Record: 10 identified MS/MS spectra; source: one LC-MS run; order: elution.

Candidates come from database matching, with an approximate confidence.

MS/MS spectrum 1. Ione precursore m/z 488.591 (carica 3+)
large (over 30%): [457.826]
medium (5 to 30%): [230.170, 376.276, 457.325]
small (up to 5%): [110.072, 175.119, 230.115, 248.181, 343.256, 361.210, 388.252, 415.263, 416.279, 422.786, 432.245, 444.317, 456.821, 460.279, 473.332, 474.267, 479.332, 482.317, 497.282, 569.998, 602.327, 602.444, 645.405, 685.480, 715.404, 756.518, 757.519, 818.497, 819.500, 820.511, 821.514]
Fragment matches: y1 (175.119), cleaved tag (230.170), b1 (361.210), b2 (460.279), y4 (474.267), y6 (602.327), b5 (715.404)
Possible sequences:
1) [+229.1629]-MVPTGM[+15.9949]GAGLER 90%
Mods: a TMT 6/10/11-plex tag on the N-terminus and oxidation on M6
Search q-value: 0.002
Source protein: Heterogeneous nuclear ribonucleoprotein M (Hnrnpm, Q62826)
Location: 492-503

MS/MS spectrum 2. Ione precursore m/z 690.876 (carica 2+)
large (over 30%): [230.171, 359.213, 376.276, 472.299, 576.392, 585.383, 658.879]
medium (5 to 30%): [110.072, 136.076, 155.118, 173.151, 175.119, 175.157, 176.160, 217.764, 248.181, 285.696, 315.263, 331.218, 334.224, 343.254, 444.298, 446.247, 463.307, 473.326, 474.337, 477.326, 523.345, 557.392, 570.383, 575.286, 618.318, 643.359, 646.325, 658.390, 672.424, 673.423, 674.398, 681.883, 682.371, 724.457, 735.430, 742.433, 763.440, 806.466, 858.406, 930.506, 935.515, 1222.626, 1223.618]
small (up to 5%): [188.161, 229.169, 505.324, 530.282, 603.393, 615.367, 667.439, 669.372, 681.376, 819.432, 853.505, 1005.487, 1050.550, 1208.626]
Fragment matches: cleaved tag (230.171), b1 (331.218), y4-H2O++ (359.213), y1 (376.276), b2 (446.247), y2 (523.345), b3 (575.286), b4 (646.325), prec-NH3++ (682.371), y4 (735.430), y5 (806.466), b6 (858.406), y6 (935.515), b7 (1005.487), y7 (1050.550)
Possible sequences:
1) [+229.1629]-TDEAPDFK[+229.1629] 99%
Mods: a TMT 6/10/11-plex tag on the N-terminus and a TMT 6/10/11-plex tag on K8
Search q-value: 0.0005
Source protein: Intersectin-1 (Itsn1, Q9WVE9)
Location: 1339-1346

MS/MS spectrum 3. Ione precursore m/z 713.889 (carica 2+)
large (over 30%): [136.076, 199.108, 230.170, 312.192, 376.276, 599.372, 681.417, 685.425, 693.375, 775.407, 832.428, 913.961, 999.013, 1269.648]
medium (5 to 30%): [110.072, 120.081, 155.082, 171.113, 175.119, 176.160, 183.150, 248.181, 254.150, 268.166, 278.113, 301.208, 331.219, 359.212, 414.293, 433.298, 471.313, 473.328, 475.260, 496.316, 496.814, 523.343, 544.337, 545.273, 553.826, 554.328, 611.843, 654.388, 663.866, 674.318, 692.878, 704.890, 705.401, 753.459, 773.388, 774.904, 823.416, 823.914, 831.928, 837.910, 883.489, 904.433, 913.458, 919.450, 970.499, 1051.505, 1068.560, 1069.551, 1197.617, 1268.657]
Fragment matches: F immonium (120.081), cleaved tag (230.170), a1 (331.219), b1 (359.212), y1 (376.276), y2 (523.343), b3 (545.273), y3 (654.388), b4 (674.318), prec-H2O++ (704.890), y4 (753.459), b5 (773.388), b6 (904.433), b7 (1051.505), y7 (1068.560)
Possible sequences:
1) [+229.1629]-EGEEVMFK[+229.1629] 99%
Mods: a TMT 6/10/11-plex tag on the N-terminus and a TMT 6/10/11-plex tag on K8
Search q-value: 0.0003

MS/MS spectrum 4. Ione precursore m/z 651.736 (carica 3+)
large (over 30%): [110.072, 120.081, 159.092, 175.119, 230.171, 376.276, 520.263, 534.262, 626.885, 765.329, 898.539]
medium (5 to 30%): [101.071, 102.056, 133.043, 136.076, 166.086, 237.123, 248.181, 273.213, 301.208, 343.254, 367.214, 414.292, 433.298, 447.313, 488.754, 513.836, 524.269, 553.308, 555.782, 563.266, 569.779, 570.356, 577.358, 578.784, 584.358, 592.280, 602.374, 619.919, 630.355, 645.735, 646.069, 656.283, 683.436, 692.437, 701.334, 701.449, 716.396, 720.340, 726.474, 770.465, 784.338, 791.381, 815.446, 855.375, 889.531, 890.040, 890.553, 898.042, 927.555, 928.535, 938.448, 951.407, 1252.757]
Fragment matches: Q immonium (101.071), E immonium (102.056), y1 (175.119), cleaved tag (230.171), a1 (273.213), b1 (301.208), b2 (414.292), y7++ (513.836), y5-NH3 (553.308), b4-H2O (584.358), b4 (602.374), y9++ (626.885), prec-H2O+++ (645.735), prec-NH3+++ (646.069), b5-H2O (683.436), b9++ (692.437), b5 (701.449), y12++ (770.465), b13++ (890.040), y9 (1252.757)
Possible sequences:
1) [+229.1629]-ALSTVPEVK[+229.1629]PQGLR 99%
Mods: a TMT 6/10/11-plex tag on the N-terminus and a TMT 6/10/11-plex tag on K9
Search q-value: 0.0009
Source protein: peptidylprolyl isomerase (Nktr, A0A8I6A540)
Location: 1303-1316

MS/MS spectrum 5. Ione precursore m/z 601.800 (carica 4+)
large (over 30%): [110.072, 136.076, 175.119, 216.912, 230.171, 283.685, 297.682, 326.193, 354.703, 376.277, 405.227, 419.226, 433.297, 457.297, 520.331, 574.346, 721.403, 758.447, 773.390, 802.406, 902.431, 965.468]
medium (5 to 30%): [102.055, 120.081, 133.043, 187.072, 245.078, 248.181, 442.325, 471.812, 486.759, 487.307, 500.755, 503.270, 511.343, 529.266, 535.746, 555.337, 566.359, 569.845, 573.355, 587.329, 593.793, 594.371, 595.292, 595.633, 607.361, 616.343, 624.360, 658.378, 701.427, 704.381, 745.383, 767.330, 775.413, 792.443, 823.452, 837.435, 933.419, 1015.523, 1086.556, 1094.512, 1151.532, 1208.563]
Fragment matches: E immonium (102.055), H immonium (110.072), C(cam) immonium (133.043), Y immonium (136.076), y1 (175.119), cleaved tag (230.171), b2 (442.325), y8++ (535.746), b4 (701.427), b5 (758.447), y12++ (767.330), y6 (773.390), y7 (933.419)
Possible sequences:
1) [+229.1629]-VIC[+57.0215]VGLNYADHC[+57.0215]QEQNVR 90%
Mods: a TMT 6/10/11-plex tag on the N-terminus, carbamidomethylation on C3 and carbamidomethylation on C12
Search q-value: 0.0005
Source protein: Oxaloacetate tautomerase Fahd2a, mitochondrial (Fahd2a, B2RYW9)
Location: 108-125
Further peaks fit a co-eluting peptide: [+229.1629]-IGGHGGEYGEEALQR [z=3] - b3 (457.297), y5 (616.343), y6 (745.383), y7 (802.406), y8 (965.468), y9 (1094.512), y10 (1151.532), y11 (1208.563)

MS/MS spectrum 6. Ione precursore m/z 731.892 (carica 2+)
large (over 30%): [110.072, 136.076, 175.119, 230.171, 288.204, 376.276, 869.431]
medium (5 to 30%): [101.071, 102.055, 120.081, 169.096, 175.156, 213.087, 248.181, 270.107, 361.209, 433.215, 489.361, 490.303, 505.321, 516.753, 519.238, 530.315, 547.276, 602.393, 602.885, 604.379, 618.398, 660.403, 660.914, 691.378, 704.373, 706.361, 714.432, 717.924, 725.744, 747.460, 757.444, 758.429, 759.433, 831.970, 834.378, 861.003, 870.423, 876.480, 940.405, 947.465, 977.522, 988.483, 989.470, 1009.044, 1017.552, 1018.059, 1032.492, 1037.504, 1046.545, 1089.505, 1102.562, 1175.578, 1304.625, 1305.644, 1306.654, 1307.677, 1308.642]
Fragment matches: Q immonium (101.071), E immonium (102.055), y1 (175.119), cleaved tag (230.171), y2 (288.204), b1 (361.209), y6 (757.444), b5 (834.378), b6 (947.465), b7 (1046.545), y9 (1102.562), b8 (1175.578)
Possible sequences:
1) [+229.1629]-MSEEQLVELR 90%
Mods: a TMT 6/10/11-plex tag on the N-terminus
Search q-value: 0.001

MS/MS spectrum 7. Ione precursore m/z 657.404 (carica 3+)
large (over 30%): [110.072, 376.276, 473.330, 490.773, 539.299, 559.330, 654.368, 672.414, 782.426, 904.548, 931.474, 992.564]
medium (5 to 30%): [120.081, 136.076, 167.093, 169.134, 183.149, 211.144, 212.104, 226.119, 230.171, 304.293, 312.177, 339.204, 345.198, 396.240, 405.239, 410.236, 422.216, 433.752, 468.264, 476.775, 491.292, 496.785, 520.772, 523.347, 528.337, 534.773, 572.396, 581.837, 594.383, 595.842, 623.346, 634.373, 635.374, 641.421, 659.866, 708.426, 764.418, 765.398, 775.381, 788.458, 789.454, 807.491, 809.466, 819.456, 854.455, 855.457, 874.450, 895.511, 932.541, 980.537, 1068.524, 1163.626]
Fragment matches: H immonium (110.072), int. PAG (226.119), cleaved tag (230.171), b3++ (312.177), int. LPAG (339.204), y1 (376.276), b5++ (410.236), y2 (473.330), y3 (572.396), b3 (623.346), b13-NH3++ (789.454), b5 (819.456), b6 (932.541)
Possible sequences:
1) [+229.1629]-HQQPVLPAGLQVPK[+229.1629] 90%
Mods: a TMT 6/10/11-plex tag on the N-terminus and a TMT 6/10/11-plex tag on K14
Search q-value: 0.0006
Source protein: Exosome complex component 10 (Exosc10, D4A1X2)
Location: 137-150
Further peaks fit a co-eluting peptide: [+229.1629]-LTDIHGNPLQYDK[+229.1629] [z=3] - b3 (559.330), y3 (654.368), b4 (672.414), y4 (782.426), b5 (809.466), y5 (895.511), b7 (980.537), y6 (992.564), y8 (1163.626)

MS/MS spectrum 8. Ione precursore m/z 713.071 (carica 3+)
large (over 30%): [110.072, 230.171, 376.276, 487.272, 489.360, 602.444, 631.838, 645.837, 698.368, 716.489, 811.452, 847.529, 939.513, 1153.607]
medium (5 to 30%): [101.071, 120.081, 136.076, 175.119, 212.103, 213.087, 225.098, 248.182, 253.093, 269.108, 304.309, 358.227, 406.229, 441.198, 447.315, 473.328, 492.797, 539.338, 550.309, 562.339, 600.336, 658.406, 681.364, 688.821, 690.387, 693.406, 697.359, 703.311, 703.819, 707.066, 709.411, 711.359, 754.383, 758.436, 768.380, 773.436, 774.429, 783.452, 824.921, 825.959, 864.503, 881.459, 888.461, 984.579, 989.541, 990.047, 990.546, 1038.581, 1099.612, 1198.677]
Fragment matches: Q immonium (101.071), H immonium (110.072), int. PN (212.103), int. DH-CO (225.098), cleaved tag (230.171), int. DH (253.093), int. HM (269.108), b1 (358.227), y1 (376.276), b2 (487.272), y2 (489.360), y6++ (492.797), y7++ (550.309), y3 (602.444), b9++ (645.837), b4 (698.368), prec-H2O+++ (707.066), b10++ (711.359), y4 (716.489), b11++ (768.380), b5 (811.452), b12++ (824.921), y12++ (825.959), y5 (847.529), b13++ (881.459), b6 (939.513), y6 (984.579), b7 (1038.581), y7 (1099.612), b8 (1153.607), y8 (1198.677)
Possible sequences:
1) [+229.1629]-QEPNLQVDHMNLLK[+229.1629] 99%
Mods: a TMT 6/10/11-plex tag on the N-terminus and a TMT 6/10/11-plex tag on K14
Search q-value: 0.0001
Source protein: Nucleobindin-1 (Nucb1, Q63083)
Location: 122-135

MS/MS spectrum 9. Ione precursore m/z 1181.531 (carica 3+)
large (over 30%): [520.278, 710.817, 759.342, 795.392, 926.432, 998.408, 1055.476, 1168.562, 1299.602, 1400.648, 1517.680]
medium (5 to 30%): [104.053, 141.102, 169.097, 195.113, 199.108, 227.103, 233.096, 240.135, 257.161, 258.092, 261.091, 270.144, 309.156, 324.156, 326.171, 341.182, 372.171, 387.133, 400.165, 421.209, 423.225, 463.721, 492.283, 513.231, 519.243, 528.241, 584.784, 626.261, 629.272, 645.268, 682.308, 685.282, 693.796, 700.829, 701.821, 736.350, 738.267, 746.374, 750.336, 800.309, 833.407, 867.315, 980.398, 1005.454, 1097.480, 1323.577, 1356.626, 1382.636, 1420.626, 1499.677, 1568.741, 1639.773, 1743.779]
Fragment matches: M immonium (104.053), int. PA-CO (141.102), int. PA (169.097), int. PP (195.113), int. TP (199.108), int. PE (227.103), int. MT (233.096), int. PAA (240.135), int. C[+57.0215]P (258.092), int. ME (261.091), int. TPA (270.144), int. PEP (324.156), int. PEV (326.171), int. TPAA (341.182), int. C[+57.0215]PE (387.133), int. PAAC[+57.0215] (400.165), int. PEPP (421.209), int. PPEV (423.225), y4 (513.231), b2 (519.243), int. PPPEV (520.278), int. PAAC[+57.0215]PE (626.261), b3 (682.308), y6 (685.282), y13++ (710.817), y14-H2O++ (750.336), y14++ (759.342), b4 (795.392), y7 (800.309), b5 (926.432), y9-H2O (980.398), y9 (998.408), b6 (1055.476), y10 (1097.480), b7 (1168.562), b8 (1299.602), y12 (1323.577), b9-H2O (1382.636), b9 (1400.648), y13 (1420.626), y14-H2O (1499.677), y14 (1517.680), b11 (1568.741), b12 (1639.773), y16 (1743.779)
Possible sequences:
1) [+229.1629]-C[+57.0215]EYLMELMTPAAC[+57.0215]PEPPPEVPTDGDHDEL 99%
Mods: a TMT 6/10/11-plex tag on the N-terminus, carbamidomethylation on C1 and carbamidomethylation on C13
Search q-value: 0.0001
Source protein: Glucosidase 2 subunit beta (Prkcsh, F7EM53)
Location: 497-525

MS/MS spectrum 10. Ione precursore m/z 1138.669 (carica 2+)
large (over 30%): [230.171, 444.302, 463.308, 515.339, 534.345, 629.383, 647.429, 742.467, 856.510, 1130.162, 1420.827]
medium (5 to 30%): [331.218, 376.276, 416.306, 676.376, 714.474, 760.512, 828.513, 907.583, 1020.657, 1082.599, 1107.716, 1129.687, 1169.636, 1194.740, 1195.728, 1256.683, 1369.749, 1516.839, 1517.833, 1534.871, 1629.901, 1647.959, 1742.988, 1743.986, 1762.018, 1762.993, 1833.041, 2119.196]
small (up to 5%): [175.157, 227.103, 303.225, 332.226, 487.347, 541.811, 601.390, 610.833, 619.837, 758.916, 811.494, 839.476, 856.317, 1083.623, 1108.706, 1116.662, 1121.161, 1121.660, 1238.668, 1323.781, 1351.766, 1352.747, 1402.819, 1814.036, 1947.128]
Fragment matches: int. PE (227.103), cleaved tag (230.171), a1 (303.225), b1 (331.218), y1 (376.276), a2 (416.306), b2 (444.302), y2 (463.308), a3 (487.347), b3 (515.339), y3 (534.345), a4 (601.390), b4 (629.383), y4 (647.429), a5 (714.474), b5 (742.467), y5 (760.512), a6 (828.513), b6-NH3 (839.476), b6 (856.510), y6 (907.583), y7 (1020.657), b8 (1082.599), prec-NH3++ (1130.162), b9 (1169.636), y9 (1194.740), b10-H2O (1238.668), b10 (1256.683), y10 (1323.781), b11 (1369.749), y11-H2O (1402.819), y11 (1420.827), b12 (1516.839), y12-NH3 (1517.833), y12 (1534.871), b13 (1629.901), y13 (1647.959), b14 (1742.988), y14-H2O (1743.986), b15 (1814.036), y15 (1833.041)
Possible sequences:
1) [+229.1629]-TLANLNPESSLFIIASK[+229.1629] 99%
Mods: a TMT 6/10/11-plex tag on the N-terminus and a TMT 6/10/11-plex tag on K17
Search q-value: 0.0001
Source protein: Glucose-6-phosphate isomerase (Gpi, Q6P6V0)
Location: 195-211

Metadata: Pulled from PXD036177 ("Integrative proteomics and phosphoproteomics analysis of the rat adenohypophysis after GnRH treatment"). The specimen is from Rattus norvegicus. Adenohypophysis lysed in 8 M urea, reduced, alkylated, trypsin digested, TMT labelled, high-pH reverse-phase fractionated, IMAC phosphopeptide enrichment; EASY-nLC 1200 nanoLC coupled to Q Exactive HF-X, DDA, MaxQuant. Sample conditions: material: adenohypophysis; multiplexed conditions: negative control and GnRH (gonadorelin) treated. Proteins were digested with trypsin. The peptide ions were fragmented by HCD.